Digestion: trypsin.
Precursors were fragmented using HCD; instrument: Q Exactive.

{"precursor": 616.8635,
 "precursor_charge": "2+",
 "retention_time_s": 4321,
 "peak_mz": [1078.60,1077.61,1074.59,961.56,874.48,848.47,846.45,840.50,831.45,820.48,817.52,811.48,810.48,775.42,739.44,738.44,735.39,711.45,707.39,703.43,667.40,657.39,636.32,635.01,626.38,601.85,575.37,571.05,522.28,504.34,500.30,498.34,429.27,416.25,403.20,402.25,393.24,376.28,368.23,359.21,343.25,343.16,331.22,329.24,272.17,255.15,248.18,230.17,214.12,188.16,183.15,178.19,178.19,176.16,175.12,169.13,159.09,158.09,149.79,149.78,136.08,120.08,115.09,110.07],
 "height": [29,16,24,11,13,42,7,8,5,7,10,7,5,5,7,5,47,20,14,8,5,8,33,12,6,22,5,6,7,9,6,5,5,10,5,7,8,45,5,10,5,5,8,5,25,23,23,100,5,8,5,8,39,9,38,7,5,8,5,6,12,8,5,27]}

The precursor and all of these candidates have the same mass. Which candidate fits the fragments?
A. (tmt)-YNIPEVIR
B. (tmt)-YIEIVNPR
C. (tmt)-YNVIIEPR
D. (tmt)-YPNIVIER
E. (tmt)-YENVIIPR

Answer: E
Series b and y, matched ions: 4 for A, 5 for B, 5 for C, 3 for D and 11 for E.

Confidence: 99%
Peak annotations:
175.12  y1+ +R
272.17  y2+ +P
498.34  y4+ +II
711.45  y6+ +NV
840.50  y7+ +E
393.24  b1+ +(tmt)-Y
522.28  b2+ +E
636.32  b3+ +N
735.39  b4+ +V
848.47  b5+ +I
961.56  b6+ +I
158.09  y1-NH3+
255.15  y2-NH3+
368.23  y3-NH3+
831.45  b5-NH3+
707.39  a4+
820.48  a5+
343.16  ENV internal
136.08  imm(Y)
230.17  cleaved tag